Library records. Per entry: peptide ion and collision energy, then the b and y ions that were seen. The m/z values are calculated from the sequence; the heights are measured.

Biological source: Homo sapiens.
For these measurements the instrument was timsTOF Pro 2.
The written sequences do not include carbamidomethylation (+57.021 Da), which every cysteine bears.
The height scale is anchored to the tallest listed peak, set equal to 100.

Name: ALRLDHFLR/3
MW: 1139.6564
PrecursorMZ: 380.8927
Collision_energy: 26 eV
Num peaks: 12
286.669 44 y4^2
288.203 9 y2
341.230 61 b3
353.703 38 b6^2
435.271 100 y3
454.314 9 b4
478.775 61 y7^2
535.317 32 y8^2
569.341 48 b5
572.330 65 y4
706.399 48 b6
800.441 20 y6

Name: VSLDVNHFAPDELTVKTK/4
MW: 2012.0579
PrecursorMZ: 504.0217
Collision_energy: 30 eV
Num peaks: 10
376.255 39 y3
475.324 100 y4
576.372 65 y5
818.498 42 y7
857.444 14 y15^2
933.525 17 y8
983.495 93 b9
1030.578 32 y9
1101.615 64 y10
1248.683 46 y11

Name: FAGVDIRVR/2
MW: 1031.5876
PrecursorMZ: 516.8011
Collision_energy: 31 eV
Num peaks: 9
274.187 100 y2
276.134 39 b3
430.288 47 y3
490.230 25 b5
543.373 96 y4
658.399 47 y5
759.415 49 b7
814.489 98 y7
885.526 75 y8

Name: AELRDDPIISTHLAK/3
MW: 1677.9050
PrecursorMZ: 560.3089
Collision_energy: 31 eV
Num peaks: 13
331.234 16 y3
350.667 42 b6^2
399.193 39 b7^2
468.293 30 y4
490.300 5 y9^2
512.277 13 b9^2
569.341 23 y5
585.299 16 b5
656.373 63 y6
700.326 35 b6
769.457 100 y7
797.379 54 b7
910.463 18 b8

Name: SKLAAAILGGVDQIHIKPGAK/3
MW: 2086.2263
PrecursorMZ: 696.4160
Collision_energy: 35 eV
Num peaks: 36
216.134 41 b2
328.211 35 b7^2
329.218 47 b3
372.224 100 y4
375.735 41 y7^2
400.255 57 b4
432.277 31 y8^2
471.293 43 b5
496.306 25 y9^2
500.319 93 y5
542.330 17 b6
548.822 18 b12^2
553.819 63 y10^2
603.354 21 y11^2
613.403 38 y6
631.864 35 y12^2
655.414 25 b7
660.375 56 y13^2
716.917 59 y14^2
750.462 89 y7
768.498 33 b8
773.459 35 y15^2
808.978 42 y16^2
844.496 73 y17^2
863.546 8 y8
880.015 56 y18^2
882.541 8 b10
936.557 7 y19^2
991.605 23 y9
1096.636 16 b12
1106.632 18 y10
1205.700 7 y11
1262.722 45 y12
1319.743 48 y13
1432.827 44 y14
1545.911 7 y15

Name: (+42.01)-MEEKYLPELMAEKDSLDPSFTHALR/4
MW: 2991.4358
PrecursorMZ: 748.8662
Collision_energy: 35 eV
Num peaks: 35
248.653 33 y4^2
288.203 10 y2
299.177 17 y5^2
303.101 30 b2
359.240 33 y3
372.711 33 y6^2
416.227 10 y7^2
432.144 5 b3
464.754 100 y8^2
496.299 52 y4
522.267 10 y9^2
560.238 31 b4
588.286 26 b9^2
597.347 31 y5
622.325 30 y11^2
679.839 6 y12^2
723.302 15 b5
743.886 20 y13^2
744.415 31 y6
808.407 27 y14^2
831.447 22 y7
836.386 24 b6
875.407 25 b14^2
928.500 11 y8
965.988 5 y17^2
1032.979 31 b17^2
1043.527 19 y9
1062.481 17 b8
1156.611 19 y10
1175.565 13 b9
1198.555 5 b20^2
1249.079 19 b21^2
1306.606 5 b10
1377.643 12 b11
1506.685 11 b12

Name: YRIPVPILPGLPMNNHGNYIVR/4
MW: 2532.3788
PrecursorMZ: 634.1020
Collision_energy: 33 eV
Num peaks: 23
265.658 100 b4^2
315.192 55 b5^2
320.172 67 b2
363.719 66 b6^2
420.261 21 b7^2
429.733 29 y7^2
530.309 27 b4
543.776 82 y9^2
609.296 46 y10^2
629.377 51 b5
657.822 48 y11^2
664.378 83 y5
714.364 26 y12^2
721.399 88 y6
791.401 44 y14^2
839.514 22 b7
847.943 37 y15^2
858.458 51 y7
904.485 10 y16^2
952.598 21 b8
1086.544 20 y9
1217.584 60 y10
1314.637 44 y11

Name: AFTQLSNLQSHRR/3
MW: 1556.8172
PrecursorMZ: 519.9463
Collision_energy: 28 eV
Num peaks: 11
320.160 17 b3
398.730 26 y6^2
455.752 37 y7^2
468.279 15 y3
499.268 39 y8^2
555.810 67 y9^2
561.303 18 b5
619.839 52 y10^2
648.335 31 b6
670.363 100 y11^2
683.370 22 y5

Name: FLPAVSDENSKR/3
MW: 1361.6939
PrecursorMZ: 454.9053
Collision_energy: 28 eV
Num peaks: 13
303.214 54 y2
390.246 14 y3
418.199 14 y7^2
467.733 62 y8^2
503.252 99 y9^2
504.289 13 y4
633.331 54 y5
748.358 91 y6
835.390 82 y7
859.420 13 b8
934.459 14 y8
1005.496 100 y9
1060.495 34 b10

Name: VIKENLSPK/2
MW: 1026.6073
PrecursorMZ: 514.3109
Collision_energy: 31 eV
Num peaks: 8
244.166 95 y2
331.198 96 y3
444.282 61 y4
470.297 19 b4
558.325 40 y5
687.367 51 y6
815.462 100 y7
928.546 18 y8